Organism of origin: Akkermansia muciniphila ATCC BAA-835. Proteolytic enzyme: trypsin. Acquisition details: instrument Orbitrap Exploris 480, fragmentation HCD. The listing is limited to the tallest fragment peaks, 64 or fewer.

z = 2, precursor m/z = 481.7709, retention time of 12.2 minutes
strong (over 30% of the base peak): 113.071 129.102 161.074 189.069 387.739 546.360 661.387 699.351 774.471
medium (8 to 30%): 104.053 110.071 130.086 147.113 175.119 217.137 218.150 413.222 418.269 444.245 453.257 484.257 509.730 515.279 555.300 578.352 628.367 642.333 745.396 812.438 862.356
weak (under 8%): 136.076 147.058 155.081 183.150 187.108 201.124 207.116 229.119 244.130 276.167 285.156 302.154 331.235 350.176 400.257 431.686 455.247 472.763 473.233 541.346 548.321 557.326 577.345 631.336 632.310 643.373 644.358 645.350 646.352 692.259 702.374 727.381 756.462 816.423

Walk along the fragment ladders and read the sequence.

Given a precursor m/z of 481.7709 and a charge of 2+, the neutral mass equals 961.527 Da.

Reading from the C-terminal end, the y series starts at water plus a proton (19.018):
y1 147.113: +128.095 = K
y2 218.150: +71.037 = A
y3 331.235: +113.085 = L/I
y4 418.269: +87.034 = S
y5 546.360: +128.091 = K
y6 661.387: +115.027 = D
y7 774.471: +113.084 = L/I
From the last y ion up to MH+: 188.06 = possibly G + M, or S + T

Starting from a proton (1.007), the b series reads from the N-terminus:
b2 189.069: +188.062 = possibly G + M, or S + T
b3 302.154: +113.085 = L/I
b? 632.310: +330.156 = a stretch that the mass alone does not identify
b? 745.396: +113.086 = L/I
b? 816.423: +71.027 = A
Spacing between the final b ion and MH+ minus water: 128.10 = K

These steps get as far as [gap 188.062]LDKSLAK, leaving the gaps open. Each L may be isoleucine.

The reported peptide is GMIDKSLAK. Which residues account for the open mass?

188.062 = GM (calculated 188.062)
Total: 961.527 Da calculated, 961.527 Da from the precursor.

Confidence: confident, 99%
Peak identities: immonium M at 104.053, y1-18 at 129.102, y1-17 at 130.086, y1 at 147.113, a2 at 161.074, b2 at 189.069, y2-17 at 201.124, y2 at 218.150, int. ID at 229.119, int. DK at 244.130, b3 at 302.154, y3 at 331.235, y7^2+ at 387.739, y4-18 at 400.257, y4 at 418.269, int. IDKS at 444.245, y8^2+ at 453.257, p-18^2+ at 472.763, y5 at 546.360, b6 at 632.310, y6-18 at 643.373, y6-17 at 644.358, y6 at 661.387, b7-18 at 727.381, b7 at 745.396, y7-18 at 756.462, y7 at 774.471, b8 at 816.423